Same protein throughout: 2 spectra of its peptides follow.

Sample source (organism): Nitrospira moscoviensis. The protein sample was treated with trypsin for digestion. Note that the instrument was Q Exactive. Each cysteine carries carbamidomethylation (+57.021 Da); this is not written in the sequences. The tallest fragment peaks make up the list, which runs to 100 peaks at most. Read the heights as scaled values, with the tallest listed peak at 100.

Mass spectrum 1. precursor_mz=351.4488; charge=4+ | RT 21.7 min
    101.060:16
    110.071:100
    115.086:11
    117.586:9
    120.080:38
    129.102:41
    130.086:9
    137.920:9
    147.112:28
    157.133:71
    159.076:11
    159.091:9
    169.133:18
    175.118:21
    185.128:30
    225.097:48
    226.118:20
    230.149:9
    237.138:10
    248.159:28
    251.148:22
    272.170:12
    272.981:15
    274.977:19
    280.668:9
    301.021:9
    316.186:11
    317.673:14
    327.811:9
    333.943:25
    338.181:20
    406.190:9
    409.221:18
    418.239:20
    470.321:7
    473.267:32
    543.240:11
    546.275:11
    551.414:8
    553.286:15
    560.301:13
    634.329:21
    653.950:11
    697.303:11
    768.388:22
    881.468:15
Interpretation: LALSHLHASPQTK (confidence 99%)
Fragment ions:
y1 147.11
y2 248.16
y4 473.27
y4²⁺ 237.14
y5 560.30
y7 768.39
y8 881.47
y10²⁺ 553.29
b2 185.13
y1-H2O 129.10
y1-NH3 130.09
y2-H2O 230.15
a2 157.13
internal AS 159.08
internal SH 225.10
internal PQ 226.12
internal HL 251.15
internal LSH 338.18
imm(H) 110.07

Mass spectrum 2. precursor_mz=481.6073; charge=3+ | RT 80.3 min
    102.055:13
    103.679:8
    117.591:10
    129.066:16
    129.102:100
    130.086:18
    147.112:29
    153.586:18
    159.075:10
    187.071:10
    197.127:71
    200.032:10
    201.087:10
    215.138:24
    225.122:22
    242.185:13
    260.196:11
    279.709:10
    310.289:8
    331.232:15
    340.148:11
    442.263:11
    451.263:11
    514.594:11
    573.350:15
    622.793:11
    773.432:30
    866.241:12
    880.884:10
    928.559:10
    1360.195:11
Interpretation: ELDALKAELEALK (confidence 99%)
Fragment ions:
y1 147.11
y2 260.20
y3 331.23
y5 573.35
y7 773.43
y8²⁺ 451.26
y1-H2O 129.10
y1-NH3 130.09
y2-H2O 242.19
y4-H2O 442.26
b2-H2O 225.12
b3-H2O 340.15
a1 102.06
a2 215.14

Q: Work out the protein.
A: Uncharacterized protein (NITMOv2_1264, A0A0K2GAR3).

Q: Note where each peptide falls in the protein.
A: LALSHLHASPQTK (164-176), ELDALKAELEALK (252-264).

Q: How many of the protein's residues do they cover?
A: 26 out of 273 residues (10%).